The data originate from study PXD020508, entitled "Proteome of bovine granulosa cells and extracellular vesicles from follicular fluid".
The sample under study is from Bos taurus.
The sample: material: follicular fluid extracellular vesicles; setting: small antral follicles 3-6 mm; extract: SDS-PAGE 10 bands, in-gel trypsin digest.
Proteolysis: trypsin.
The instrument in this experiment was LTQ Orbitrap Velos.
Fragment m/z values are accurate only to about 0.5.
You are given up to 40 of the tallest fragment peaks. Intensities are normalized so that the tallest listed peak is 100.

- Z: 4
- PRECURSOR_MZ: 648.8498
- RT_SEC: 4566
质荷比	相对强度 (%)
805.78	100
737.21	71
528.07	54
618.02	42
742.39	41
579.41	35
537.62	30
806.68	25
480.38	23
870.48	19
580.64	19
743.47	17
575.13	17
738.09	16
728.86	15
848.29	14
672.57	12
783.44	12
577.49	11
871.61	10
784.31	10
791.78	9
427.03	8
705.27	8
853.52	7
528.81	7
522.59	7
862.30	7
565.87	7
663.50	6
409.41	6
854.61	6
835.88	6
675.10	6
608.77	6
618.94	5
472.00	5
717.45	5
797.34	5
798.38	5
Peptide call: RVTGIITQGARDFGHIQYVAAYR [0.90]
Modifications: none
Molecular formula: C116H182N36O32
Mass error: -0.8 ppm
Share of listed intensity explained: 57%
Backbone bonds with an ion: 8 of 22
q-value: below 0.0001
Species: Bos taurus
Explained peaks:
* 409.41 = y3
* 480.38 = y4
* 579.41 = y5
* 742.39 = y6
* 870.48 = y7
* 577.49 = b11^2
* 737.21 = b14^2
* 805.78 = b15^2
* 537.62 = b15^3
* 618.02 = b17^3 or y16^3
* 743.47 = y6 iso1
* 871.61 = y7 iso1